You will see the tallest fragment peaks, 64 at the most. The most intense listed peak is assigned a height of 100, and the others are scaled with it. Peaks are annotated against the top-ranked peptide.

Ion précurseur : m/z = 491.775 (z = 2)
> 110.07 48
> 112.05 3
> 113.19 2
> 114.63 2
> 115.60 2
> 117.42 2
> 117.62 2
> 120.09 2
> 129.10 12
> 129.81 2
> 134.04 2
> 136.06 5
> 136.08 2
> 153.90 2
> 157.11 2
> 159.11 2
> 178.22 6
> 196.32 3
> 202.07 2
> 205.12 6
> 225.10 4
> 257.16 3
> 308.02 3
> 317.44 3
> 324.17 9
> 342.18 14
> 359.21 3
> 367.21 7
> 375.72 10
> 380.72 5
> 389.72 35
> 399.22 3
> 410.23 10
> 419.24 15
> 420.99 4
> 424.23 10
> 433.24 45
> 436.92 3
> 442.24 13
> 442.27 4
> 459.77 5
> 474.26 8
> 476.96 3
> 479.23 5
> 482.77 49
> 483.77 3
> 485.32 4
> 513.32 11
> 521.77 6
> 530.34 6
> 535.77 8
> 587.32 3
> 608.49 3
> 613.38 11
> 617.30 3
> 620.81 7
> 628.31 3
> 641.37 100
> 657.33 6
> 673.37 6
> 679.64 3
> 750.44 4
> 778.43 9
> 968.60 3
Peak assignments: y2 at 205.12 | y3 at 342.18 | b4 at 442.27 | b5 at 513.32 | b5^2 at 257.16 | b6 at 641.37 | b7 at 778.43 | b7^2 at 389.72 | b8^2 at 433.24 | y3-H2O at 324.17 | b7-H2O^2 at 380.72 | b8-H2O^2 at 424.23 | a5 at 485.32 | a6 at 613.38 | a7 at 750.44 | p-H2O^2 at 482.77 | int HS at 225.10 | imm(H) at 110.07
Possible identities:
1. RITAAQHSV [95%]
Elemental formula: C41H71N15O13
Backbone bonds with an ion: 5 of 8
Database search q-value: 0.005
Protein: Phosphatidylinositol-binding clathrin assembly protein (PICALM, Q13492)
Protein positions: 9-17
Protein's organism: Homo sapiens

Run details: The material is from Homo sapiens. Sample conditions: extract: HLA-I bound peptides (immunoprecipitation). Proteolytic digestion was not part of the sample preparation. The instrument was Orbitrap Fusion Lumos, and the fragmentation method was HCD.